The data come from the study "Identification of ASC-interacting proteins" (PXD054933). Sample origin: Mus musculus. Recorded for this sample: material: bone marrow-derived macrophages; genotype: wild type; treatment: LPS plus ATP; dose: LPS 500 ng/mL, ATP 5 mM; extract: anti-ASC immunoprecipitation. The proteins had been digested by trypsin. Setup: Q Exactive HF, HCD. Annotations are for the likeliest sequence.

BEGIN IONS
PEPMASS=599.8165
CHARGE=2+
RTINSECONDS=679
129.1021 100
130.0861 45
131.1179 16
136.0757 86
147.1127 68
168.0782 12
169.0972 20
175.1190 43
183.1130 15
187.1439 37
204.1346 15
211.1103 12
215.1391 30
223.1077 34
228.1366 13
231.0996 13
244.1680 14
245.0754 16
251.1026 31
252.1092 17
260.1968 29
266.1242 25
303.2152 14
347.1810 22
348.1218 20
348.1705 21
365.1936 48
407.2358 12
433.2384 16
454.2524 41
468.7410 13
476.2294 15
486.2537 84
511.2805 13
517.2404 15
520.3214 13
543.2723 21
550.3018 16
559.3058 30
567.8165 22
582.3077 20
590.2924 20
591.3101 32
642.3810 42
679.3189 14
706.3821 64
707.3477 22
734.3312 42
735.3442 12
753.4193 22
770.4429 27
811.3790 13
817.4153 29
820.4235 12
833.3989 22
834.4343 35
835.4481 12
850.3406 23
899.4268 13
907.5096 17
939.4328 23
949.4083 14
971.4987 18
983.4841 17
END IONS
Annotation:
147.11: y1
260.20: y2
407.24: y3
520.32: y4
706.38: y6
834.43: y7
971.50: y8
486.25: y8++
543.27: y9++
228.14: b2
365.19: b3
679.32: b6
939.43: b8
129.10: y1-H2O
130.09: y1-NH3
642.38: y6-CH4SO
770.44: y7-CH4SO
817.42: y7-NH3
454.25: y8-CH4SO++
211.11: b2-NH3
347.18: b3-H2O
348.17: b3-NH3
476.23: b4-NH3
567.82: prec-CH4SO++
591.31: prec-NH3++
Proposed sequence: LNHQGELM[+15.9949]LK
Est. probability: 99%
Monoisotopic mass: 1197.6176 Da
Bonds covered: 8 of 9
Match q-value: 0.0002
Taxon: Mus musculus
Measured neutral mass: 1197.618 Da